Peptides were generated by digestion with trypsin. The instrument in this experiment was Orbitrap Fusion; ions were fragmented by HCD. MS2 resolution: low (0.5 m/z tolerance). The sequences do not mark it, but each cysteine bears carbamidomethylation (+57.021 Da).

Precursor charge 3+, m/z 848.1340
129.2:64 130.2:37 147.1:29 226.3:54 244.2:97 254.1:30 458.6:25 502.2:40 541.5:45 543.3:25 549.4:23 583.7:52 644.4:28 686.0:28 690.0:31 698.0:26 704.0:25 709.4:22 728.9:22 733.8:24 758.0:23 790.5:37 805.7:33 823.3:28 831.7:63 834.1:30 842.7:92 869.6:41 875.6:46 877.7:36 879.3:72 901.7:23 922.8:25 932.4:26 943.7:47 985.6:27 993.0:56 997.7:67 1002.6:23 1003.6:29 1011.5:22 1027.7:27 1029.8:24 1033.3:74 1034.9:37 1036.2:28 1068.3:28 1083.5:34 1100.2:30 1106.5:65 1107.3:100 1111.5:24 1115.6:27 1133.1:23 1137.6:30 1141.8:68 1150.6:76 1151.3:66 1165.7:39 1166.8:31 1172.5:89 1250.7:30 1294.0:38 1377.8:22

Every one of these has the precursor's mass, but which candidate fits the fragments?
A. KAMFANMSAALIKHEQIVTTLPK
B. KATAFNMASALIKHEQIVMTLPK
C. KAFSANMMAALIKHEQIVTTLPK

Which one? A, KAMFANMSAALIKHEQIVTTLPK. Matched b and y fragment ions: 17 for A, 7 for B and 13 for C.

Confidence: 99%
Marked peaks: 147.1 y1 | 244.2 y2 | 458.6 y4 | 1165.7 y10 | 1294.0 y11 | 704.0 y12++ | 831.7 y15++ | 997.7 y18++ | 1033.3 y19++ | 1106.5 y20++ | 1172.5 y21++ | 805.7 y22+++ | 549.4 b5 | 1377.8 b13 | 758.0 b14++ | 993.0 b18++ | 1150.6 b21++ | 129.2 y1-H2O | 1011.5 y9-NH3 | 583.7 y10++ or y16+++ | 1166.8 y10 isotope